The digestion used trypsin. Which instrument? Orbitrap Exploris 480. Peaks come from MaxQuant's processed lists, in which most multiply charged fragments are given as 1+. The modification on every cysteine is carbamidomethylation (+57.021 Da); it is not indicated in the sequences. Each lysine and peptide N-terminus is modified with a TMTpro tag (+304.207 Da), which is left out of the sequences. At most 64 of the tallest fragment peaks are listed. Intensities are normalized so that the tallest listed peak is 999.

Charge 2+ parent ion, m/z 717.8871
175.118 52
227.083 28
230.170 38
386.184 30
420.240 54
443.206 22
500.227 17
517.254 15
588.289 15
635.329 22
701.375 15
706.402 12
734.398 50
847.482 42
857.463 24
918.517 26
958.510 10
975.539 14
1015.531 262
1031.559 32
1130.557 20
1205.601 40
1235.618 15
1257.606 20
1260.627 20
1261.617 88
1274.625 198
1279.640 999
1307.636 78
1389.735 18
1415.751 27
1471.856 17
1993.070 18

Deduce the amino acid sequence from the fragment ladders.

Precursor neutral mass is 1433.760 Da (m/z 717.8871, charge state 2+).

We read the y series from the C-terminus, starting from water plus a proton (19.018):
y1 175.118: +156.100 = R
y ion 517.254: +342.136 = residues not identified by this step
y ion 588.289: +71.035 = A
y ion 701.375: +113.086 = L/I
y ion 857.463: +156.088 = perhaps R, or G + V (order unknown)
y ion 958.510: +101.047 = T
y ion 1015.531: +57.021 = G
Mass difference, last y ion to MH+: 419.24 = D with the terminal +304.21

b series from the N-terminal end, starting value H+ (1.007):
b1 420.240: +419.233 = D with the terminal +304.21
b ion 635.329: +215.089 = perhaps N + T, or Q + S (order unknown)
b ion 734.398: +99.069 = V
b ion 847.482: +113.084 = L/I
b ion 918.517: +71.035 = A
b ion 975.539: +57.022 = G

Across the two ladders, b 635.329 to the complement of y 857.463: 57.02 = G
Across the two ladders, b 975.539 to the complement of y 175.118: 285.12 = residues not identified by this step

Result: DGTGVLAG[gap 285.12]R, incomplete where a mass is shown. Any L could be I.

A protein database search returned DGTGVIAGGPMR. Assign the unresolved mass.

GPM accounts for the 285.12 gap (calc. 285.115).
Calculated mass 1433.762 Da; observed 1433.760 Da.

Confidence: high
Peak annotations: y1 +R 175.12, y5 517.25, y6 +A 588.29, y7 +I 701.38, y9 +GV 857.46, y10 +T 958.51, y11 +G 1015.53, b1 +D 420.24, b4 +GTG 635.33, b5 +V 734.40, b6 +I 847.48, b7 +A 918.52, b8 +G 975.54, y3-NH3 386.18, y4-NH3 443.21, y5-NH3 500.23, a5 706.40